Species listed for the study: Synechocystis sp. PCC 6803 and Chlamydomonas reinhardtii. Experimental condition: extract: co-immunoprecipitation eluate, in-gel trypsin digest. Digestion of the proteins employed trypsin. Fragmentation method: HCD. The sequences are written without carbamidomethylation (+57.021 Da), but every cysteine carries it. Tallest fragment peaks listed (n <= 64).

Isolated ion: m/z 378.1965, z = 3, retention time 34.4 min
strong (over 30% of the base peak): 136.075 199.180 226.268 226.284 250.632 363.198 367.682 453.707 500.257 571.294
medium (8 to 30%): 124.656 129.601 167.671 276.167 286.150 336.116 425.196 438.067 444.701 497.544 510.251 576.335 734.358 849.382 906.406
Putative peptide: LLGDYAHSTR (0.99)
Modified residues: none | Monoisotopic mass: 1131.5673 Da | Bond coverage: 8 of 9 | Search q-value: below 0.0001 | From protein: RRM domain-containing protein (CHLRE_10g439700v5, A8IIL8) | Protein's organism: Chlamydomonas reinhardtii | Precursor neutral mass: 1131.568 Da | Stretches of unproven order: T9-R10
Peaks accounted for:
276.17	y2
363.20	y3
500.26	y4
250.63	y4++
571.29	y5
286.15	y5++
734.36	y6
367.68	y6++
849.38	y7
425.20	y7++
906.41	y8
453.71	y8++
510.25	y9++
444.70	y8-H2O++
199.18	a2
336.12	GDY internal
136.08	Y immonium